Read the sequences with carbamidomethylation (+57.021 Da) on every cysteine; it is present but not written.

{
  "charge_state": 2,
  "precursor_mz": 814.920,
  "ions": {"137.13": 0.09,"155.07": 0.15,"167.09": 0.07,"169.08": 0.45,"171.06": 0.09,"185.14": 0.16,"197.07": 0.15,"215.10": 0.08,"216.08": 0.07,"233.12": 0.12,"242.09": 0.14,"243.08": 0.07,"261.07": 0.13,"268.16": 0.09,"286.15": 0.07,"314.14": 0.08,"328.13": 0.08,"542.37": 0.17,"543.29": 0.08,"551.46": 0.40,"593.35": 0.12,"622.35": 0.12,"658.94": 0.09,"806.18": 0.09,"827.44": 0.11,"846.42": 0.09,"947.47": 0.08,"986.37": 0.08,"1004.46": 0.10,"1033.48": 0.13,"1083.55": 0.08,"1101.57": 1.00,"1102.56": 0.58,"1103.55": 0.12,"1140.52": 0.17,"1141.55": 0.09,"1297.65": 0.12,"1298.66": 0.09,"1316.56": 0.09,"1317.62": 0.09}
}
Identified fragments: {"1101.57": "y11", "1102.56": "y11 13C", "551.46": "y11++", "542.37": "y11-H2O++", "155.07": "y1", "261.07": "b2", "1297.65": "y13", "233.12": "a2", "1004.46": "y10", "1298.66": "y13 13C", "846.42": "y8", "137.13": "y1-H2O", "806.18": "parent-H2O++", "1083.55": "y11-H2O", "543.29": "y5", "947.47": "y9", "986.37": "y10-H2O", "314.14": "b3-H2O"}
Top candidate: EMAPVPGTTTTTTSVK[Label:13C(6)15N(2)]
Confidence: very strong, 99%
PTMs: a heavy SILAC label on K16
Elemental formula: C62[13C]6H117N15[15N]2O26S
Calculated monoisotopic mass: 1627.8218 Da
Protein match: E3 ubiquitin-protein ligase BRE1B (RNF40, O75150)
Protein positions: 563-578
Precursor neutral mass: 1627.825 Da
Residues the ladder does not order: E1-M2, P4-V5, T12-V15

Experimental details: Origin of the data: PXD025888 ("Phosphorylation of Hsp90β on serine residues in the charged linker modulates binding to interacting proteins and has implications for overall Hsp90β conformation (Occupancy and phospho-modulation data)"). The sample is from Homo sapiens. Which instrument? Orbitrap Fusion. Fragment tolerance: 0.5 m/z.